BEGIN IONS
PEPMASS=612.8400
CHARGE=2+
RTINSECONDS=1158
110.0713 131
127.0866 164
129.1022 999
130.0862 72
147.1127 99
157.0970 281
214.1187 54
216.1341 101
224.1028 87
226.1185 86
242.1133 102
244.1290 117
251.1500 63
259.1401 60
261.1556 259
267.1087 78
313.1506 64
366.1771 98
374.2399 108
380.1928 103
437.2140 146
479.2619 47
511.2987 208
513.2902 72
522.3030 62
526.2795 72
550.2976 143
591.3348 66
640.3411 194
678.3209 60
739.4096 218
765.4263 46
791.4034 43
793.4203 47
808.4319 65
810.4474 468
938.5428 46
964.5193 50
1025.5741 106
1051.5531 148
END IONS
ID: [Carbamyl]-GVSKAVEHINK (confidence 99%)
Modified residues: carbamylation on the N-terminus; Elemental formula: C52H89N17O17; Calculated monoisotopic mass: 1223.6622 Da; Error: +2.6 ppm; Intensity explained: 72%; Species: Homo sapiens
Assigned peaks:
* 129.1022 = y1-H2O
* 810.4474 = y7
* 261.1556 = y2
* 739.4096 = y6
* 511.2987 = y4
* 640.3411 = y5
* 437.2140 = internal-AVEH
* 110.0713 = immonium H
* 244.1290 = y2-NH3
* 374.2399 = y3
* 1025.5741 = y9
* 380.1928 = internal-EHI
* 216.1341 = internal-SK
* 147.1127 = y1
* 366.1771 = internal-VEH
* 267.1087 = internal-EH
* 513.2902 = y9++
* 130.0862 = y1-NH3
* 251.1500 = internal-HI
* 259.1401 = a3
* 964.5193 = b9
* 793.4203 = y7-NH3
* 479.2619 = internal-VEHI
* 938.5428 = y8

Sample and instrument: Sample species: Homo sapiens. Sample details: clinical group: histologically normal; time: adult; material: esophagus; extract: basic reversed-phase peptide fractionation; method: basic reversed-phase fractionation, LTQ Orbitrap Velos; fraction: 15. enzyme=trypsin. Peptides were fragmented with HCD.